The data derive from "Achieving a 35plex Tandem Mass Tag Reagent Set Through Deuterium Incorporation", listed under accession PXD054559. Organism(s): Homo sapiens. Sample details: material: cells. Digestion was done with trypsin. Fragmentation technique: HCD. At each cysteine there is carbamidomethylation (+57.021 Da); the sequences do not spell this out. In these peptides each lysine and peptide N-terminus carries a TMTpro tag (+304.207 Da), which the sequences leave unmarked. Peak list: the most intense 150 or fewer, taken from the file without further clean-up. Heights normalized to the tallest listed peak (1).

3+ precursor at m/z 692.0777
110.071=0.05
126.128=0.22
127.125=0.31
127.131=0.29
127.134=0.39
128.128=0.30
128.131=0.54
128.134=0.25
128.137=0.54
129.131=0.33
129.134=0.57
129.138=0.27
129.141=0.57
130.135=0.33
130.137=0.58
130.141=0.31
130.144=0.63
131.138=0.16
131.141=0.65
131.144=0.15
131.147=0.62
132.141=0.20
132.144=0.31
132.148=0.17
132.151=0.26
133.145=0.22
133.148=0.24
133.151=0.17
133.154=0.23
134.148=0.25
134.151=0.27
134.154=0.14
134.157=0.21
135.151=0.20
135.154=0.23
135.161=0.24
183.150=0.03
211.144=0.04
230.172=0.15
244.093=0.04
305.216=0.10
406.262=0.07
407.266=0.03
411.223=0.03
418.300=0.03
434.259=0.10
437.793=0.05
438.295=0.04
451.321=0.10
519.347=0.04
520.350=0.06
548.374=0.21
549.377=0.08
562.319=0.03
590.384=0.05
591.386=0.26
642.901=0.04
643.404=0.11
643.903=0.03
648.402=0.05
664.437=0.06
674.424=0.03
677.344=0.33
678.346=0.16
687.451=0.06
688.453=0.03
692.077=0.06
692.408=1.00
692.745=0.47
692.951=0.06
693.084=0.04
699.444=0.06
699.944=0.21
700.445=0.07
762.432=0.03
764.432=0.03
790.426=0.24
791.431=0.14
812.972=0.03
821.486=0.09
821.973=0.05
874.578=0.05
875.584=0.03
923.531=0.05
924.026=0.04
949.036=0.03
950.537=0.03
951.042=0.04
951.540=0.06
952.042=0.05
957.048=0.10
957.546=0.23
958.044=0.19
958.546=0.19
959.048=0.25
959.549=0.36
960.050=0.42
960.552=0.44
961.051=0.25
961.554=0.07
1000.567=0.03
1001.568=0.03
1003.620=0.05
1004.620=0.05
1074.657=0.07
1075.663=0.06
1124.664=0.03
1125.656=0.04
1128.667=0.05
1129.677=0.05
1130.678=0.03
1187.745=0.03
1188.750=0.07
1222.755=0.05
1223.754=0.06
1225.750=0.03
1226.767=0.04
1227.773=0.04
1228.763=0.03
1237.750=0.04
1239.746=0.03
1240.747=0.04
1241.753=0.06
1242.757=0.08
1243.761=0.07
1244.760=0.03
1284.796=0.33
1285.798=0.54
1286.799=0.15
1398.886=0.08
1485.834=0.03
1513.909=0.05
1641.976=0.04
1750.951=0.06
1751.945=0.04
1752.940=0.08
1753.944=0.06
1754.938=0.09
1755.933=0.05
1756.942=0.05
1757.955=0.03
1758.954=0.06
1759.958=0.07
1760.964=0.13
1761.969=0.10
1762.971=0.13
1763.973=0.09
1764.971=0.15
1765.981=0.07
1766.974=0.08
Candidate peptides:
1. EQDLPLAEAVRPK [confident]
Modified residues: only the fixed ones
Monoisotopic mass: 2073.2079 Da
Mass error: +1.6 ppm
Intensity explained: 61%
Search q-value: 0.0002
Order taken from the database: A9-R11
What each peak is: 451.32 y1+, 548.37 y2+, 874.58 y5+, 437.79 y5++, 1003.62 y6+, 1074.66 y7+, 1187.75 y8+, 1284.80 y9+, 642.90 y9++, 699.44 y10++, 434.26 b1+, 562.32 b2+, 677.34 b3+, 790.43 b4+, 1000.57 b6+, 687.45 y3-NH3+, 406.26 a1+, 762.43 a4+, 692.08 precursor+++, 411.22 int. PLAE, 305.22 intact tag, 126.13 reporter, 127.13 reporter, 127.13 reporter, 127.13 reporter, 128.13 reporter, 128.13 reporter, 128.13 reporter, 128.14 reporter, 129.13 reporter, 129.13 reporter, 129.14 reporter, 129.14 reporter, 130.14 reporter, 130.14 reporter, 130.14 reporter, 130.14 reporter, 131.14 reporter, 131.14 reporter, 131.14 reporter, 131.15 reporter, 132.14 reporter, 132.14 reporter, 132.15 reporter, 132.15 reporter, 133.15 reporter, 133.15 reporter, 133.15 reporter, 133.15 reporter, 134.15 reporter, 134.15 reporter, 134.15 reporter, 134.16 reporter, 135.15 reporter, 135.15 reporter, 135.16 reporter, 407.27 a1+ isotope, 438.30 y5++ isotope, 549.38 y2+ isotope, 678.35 b3+ isotope, 688.45 y3-NH3+ isotope, 791.43 b4+ isotope, 875.58 y5+ isotope, 1001.57 b6+ isotope, 1004.62 y6+ isotope, 1075.66 y7+ isotope